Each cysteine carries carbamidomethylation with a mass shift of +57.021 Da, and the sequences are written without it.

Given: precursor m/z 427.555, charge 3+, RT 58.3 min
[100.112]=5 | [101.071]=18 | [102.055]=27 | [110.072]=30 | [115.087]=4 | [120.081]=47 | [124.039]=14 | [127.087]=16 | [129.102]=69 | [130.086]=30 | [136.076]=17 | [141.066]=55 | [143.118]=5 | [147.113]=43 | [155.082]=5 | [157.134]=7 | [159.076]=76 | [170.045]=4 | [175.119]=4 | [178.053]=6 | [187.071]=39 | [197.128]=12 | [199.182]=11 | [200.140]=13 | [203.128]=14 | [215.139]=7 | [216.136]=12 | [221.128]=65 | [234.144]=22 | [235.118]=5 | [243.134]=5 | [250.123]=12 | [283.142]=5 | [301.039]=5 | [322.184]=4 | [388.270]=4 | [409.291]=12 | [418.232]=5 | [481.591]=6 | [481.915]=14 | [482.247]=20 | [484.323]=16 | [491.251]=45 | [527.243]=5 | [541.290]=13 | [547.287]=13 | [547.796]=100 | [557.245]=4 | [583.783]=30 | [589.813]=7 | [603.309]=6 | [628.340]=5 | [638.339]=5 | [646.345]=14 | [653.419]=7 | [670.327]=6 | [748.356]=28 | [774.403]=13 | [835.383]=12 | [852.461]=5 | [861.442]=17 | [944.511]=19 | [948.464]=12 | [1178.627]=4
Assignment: GELEYRGELSK (prob. 99%)
Modifications: none
Formula: C55H89N15O20
Calculated mass: 1279.6408 Da
Intensity explained: 46%
Bonds covered: 6 of 10
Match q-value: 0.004
Protein match: Acetyl-coenzyme A carboxylase carboxyl transferase subunit beta, chloroplastic (accD, P56765)
Measured neutral mass: 1279.643 Da
Order not shown by the fragments: G1-E2, Y5-R6, G7-L9
Matched peaks:
| m/z | ion |
|---|---|
| 147.113 | y(1) |
| 234.144 | y(2) |
| 852.461 | y(7) |
| 491.251 | y(8) 2+ |
| 547.796 | y(9) 2+ |
| 187.071 | b(2) |
| 748.356 | b(6) |
| 129.102 | y(1)-H2O |
| 130.086 | y(1)-NH3 |
| 216.136 | y(2)-H2O |
| 482.247 | y(8)-H2O 2+ |
| 603.309 | y(10)-H2O 2+ |
| 159.076 | a(2) |
| 102.055 | immonium E |
| 136.076 | immonium Y |

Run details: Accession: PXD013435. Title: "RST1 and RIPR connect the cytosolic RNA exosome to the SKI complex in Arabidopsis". The biological source of the sample is Arabidopsis thaliana. Digestion of the proteins employed trypsin. Instrument of acquisition: Q Exactive.